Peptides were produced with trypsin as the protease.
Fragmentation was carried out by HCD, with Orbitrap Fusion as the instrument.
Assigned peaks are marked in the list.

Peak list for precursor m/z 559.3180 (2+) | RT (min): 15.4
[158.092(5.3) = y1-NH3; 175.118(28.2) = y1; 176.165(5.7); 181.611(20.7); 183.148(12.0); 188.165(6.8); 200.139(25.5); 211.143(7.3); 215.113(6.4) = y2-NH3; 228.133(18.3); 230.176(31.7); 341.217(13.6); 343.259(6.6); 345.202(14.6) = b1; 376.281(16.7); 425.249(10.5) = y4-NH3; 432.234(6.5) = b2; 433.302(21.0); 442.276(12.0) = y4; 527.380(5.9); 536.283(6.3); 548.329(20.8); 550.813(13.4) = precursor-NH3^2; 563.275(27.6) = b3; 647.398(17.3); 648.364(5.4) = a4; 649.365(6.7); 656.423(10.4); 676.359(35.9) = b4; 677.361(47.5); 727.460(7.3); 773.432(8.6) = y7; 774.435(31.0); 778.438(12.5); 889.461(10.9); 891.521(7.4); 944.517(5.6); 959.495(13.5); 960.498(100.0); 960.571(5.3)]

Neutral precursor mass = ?
(m/z − 1.00728) × 2 = 1116.621 Da.

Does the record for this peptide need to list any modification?
Yes, the peptide is modified: a TMT 6/10/11-plex tag on the N-terminus.

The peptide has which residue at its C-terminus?
Arginine (R)

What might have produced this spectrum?
1) [TMT6plex]-DSMIPIGR [almost certain]

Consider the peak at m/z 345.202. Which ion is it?
What appears at m/z 345.202 is b1, namely the first residue (D), charge 1+.